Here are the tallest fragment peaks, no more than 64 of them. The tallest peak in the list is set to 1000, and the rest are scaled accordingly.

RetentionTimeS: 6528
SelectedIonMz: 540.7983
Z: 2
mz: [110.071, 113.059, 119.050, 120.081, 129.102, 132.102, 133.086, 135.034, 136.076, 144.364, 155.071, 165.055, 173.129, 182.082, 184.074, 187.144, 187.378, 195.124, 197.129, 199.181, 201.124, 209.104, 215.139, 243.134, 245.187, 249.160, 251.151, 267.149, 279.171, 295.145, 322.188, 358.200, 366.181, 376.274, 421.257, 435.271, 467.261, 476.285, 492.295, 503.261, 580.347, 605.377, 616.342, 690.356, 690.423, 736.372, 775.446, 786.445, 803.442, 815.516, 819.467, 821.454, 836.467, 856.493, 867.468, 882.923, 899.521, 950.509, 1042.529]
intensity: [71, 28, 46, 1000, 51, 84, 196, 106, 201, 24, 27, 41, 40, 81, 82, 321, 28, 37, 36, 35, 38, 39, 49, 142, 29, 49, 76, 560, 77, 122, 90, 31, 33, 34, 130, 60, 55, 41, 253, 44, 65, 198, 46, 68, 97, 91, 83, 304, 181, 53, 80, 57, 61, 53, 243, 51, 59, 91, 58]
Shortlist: {"FFAVLHAIY": 0.99}
Theoretical neutral mass: 1079.5804 Da | Matched intensity: 42% | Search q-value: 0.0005 | Neutral mass: 1079.582 Da
What each peak is: y1 182.082 | y4 503.261 | y5 616.342 | y8++ 467.261 | b2 295.145 | b3 366.181 | b6++ 358.200 | b8 899.521 | a2 267.149 | int. HA 209.104 | int. LH 251.151 | int. LHA 322.188 | int. AVLH 421.257 | int. LHAI 435.271 | Imm-H 110.071 | Imm-F 120.081 | Imm-Y 136.076

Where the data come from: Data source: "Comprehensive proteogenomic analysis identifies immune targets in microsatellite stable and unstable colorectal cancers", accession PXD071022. Sample source (organism): Homo sapiens. Sample details: material: primary tumor tissue (colon); clinical group: colorectal adenocarcinoma; extract: HLA class I peptides (W6/32 immunoprecipitation). No protease digestion was performed before the peptides were measured. Spectra from Orbitrap Ascend.